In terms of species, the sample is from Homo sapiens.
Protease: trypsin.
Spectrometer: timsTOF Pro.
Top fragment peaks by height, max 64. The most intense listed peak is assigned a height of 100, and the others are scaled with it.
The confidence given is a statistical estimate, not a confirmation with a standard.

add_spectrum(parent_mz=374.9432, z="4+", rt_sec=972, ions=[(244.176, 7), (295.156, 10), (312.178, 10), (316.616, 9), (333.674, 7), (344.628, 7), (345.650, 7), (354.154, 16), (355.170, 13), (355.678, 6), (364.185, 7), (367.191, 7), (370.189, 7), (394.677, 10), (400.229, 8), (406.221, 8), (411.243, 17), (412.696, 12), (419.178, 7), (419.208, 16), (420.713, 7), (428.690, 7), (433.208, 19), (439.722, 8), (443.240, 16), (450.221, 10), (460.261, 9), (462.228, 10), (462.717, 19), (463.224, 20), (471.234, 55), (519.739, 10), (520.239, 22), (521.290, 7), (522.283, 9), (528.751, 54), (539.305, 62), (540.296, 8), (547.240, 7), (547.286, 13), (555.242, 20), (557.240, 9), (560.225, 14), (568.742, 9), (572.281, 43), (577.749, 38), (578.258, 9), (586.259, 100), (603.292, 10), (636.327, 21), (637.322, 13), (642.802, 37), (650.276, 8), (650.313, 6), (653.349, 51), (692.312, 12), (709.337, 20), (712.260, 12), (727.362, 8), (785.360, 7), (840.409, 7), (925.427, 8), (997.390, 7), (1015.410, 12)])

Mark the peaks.
mz,ion
460.261,y3 +RER
295.156,y4(2+) +E
840.409,y6 +NH
420.713,y6(2+)
471.234,y7(2+) +T
528.751,y8(2+) +D
586.259,y9(2+) +D
642.802,y10(2+) +L
443.240,y3-NH3
572.281,y4-NH3
709.337,y5-NH3
355.170,y5-NH3(2+)
462.228,y7-H2O(2+)
462.717,y7-NH3(2+)
519.739,y8-H2O(2+)
520.239,y8-NH3(2+)
577.749,y9-NH3(2+)

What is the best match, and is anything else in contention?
{"LVLDDTNHERER": "99%"}

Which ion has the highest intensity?
For m/z 586.259, the assignment is y9(2+): the last 9 residues (DDTNHERER), charge 2+.

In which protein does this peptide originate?
2',3'-cyclic-nucleotide 3'-phosphodiesterase (CNP, P09543), residues 119 to 130.

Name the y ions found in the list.
y3, y4, y6, y7, y8, y9 and y10.

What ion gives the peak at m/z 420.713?
The peak at m/z 420.713 is the ion y6(2+), which here means the last 6 residues (NHERER), charge 2+.